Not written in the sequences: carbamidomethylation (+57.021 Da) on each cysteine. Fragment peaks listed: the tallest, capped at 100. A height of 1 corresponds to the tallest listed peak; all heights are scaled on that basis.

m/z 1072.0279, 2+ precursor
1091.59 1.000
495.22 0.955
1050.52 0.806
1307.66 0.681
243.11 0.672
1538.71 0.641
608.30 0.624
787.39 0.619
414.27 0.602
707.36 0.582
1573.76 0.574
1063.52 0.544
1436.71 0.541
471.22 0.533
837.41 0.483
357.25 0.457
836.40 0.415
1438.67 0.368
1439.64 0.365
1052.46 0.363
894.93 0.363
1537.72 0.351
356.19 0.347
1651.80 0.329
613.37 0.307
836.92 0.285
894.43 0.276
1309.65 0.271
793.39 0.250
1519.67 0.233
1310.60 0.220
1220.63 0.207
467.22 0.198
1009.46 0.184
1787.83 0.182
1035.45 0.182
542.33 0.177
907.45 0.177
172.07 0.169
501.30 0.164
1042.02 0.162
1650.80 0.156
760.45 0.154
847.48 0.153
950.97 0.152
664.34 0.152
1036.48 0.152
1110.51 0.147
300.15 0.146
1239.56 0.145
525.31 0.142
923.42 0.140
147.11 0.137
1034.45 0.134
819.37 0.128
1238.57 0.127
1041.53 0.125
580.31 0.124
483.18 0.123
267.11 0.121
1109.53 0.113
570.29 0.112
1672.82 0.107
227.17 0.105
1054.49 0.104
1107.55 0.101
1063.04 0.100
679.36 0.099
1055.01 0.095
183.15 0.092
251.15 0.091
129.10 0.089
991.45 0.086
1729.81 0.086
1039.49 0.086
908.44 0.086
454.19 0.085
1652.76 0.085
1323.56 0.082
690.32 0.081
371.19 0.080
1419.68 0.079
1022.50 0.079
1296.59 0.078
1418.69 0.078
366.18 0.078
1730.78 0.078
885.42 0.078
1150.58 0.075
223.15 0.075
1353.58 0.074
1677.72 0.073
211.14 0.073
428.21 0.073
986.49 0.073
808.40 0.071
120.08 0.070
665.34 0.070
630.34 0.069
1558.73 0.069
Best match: (+43.01)-GAALDVHESEPFSFAQGPLK
Confidence in the match: secure, 99%
Modified residues: carbamylation on the N-terminus | Elemental formula: C96H143N25O31 | Calculated mass: 2142.0382 Da | Backbone bonds with an ion: 15 of 19 | Protein match: C-terminal-binding protein 2 (CTBP2, P56545) | Location: 292-311 | Protein's organism: Homo sapiens
Annotated peaks: 1091.59 y(10), 1307.66 y(12), 243.11 b(3), 787.39 y(14)^2, 414.27 y(4), 1573.76 y(14), 1063.52 p-NH3^2, 1436.71 y(13), 471.22 b(5), 357.25 y(3), 836.40 b(8), 1052.46 b(10), 894.93 y(16)^2+i, 356.19 b(4), 613.37 y(6), 836.92 y(15)^2, 894.43 y(16)^2, 1220.63 y(11), 542.33 y(5), 172.07 b(2), 847.48 y(8), 950.97 y(17)^2, 300.15 int ALD, 525.31 y(5)-NH3, 923.42 b(9), 147.11 y(1), 1034.45 b(10)-H2O, 483.18 int HESE, 267.11 int HE, 570.29 b(6), 1672.82 y(15), 183.15 int PL-CO, 129.10 y(1)-H2O, 371.19 int AALD, 1419.68 y(13)-NH3, 1296.59 b(12), 1418.69 y(13)-H2O, 366.18 int VHE, 885.42 y(16)-H2O^2, 211.14 int PL, 986.49 y(18)^2, 808.40 a(8), 120.08 F immonium

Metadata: Sample source (organism): Homo sapiens. Recorded for this sample: run type: fraction series; strain: HEK293; material: cells; fraction: 05. Protease: trypsin. Fragmentation was carried out by HCD.